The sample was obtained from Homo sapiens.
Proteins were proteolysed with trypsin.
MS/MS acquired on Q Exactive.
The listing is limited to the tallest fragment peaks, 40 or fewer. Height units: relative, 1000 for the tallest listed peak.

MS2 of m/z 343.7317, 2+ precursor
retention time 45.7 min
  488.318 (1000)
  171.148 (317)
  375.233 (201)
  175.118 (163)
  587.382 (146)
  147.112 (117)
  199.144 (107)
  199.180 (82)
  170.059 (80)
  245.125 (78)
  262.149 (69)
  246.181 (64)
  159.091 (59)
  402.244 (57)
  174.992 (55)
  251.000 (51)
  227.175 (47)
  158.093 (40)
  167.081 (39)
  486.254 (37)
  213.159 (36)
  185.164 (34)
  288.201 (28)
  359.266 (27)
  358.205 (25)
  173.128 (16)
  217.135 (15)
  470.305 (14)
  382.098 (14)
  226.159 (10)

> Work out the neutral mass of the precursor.
In daltons, 685.449, from (m/z − 1.00728) × 2.

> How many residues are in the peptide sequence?
Residue count: 7.

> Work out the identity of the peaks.
y1 at 147.112, y2 at 246.181, y5 at 488.318, y6 at 587.382, b2 at 199.144, a2 at 171.148

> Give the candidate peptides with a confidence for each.
VVGGKVK
ID confidence: fairly high, 90%

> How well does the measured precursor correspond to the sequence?
theoretical_mz=343.7316; error=+0.3 ppm.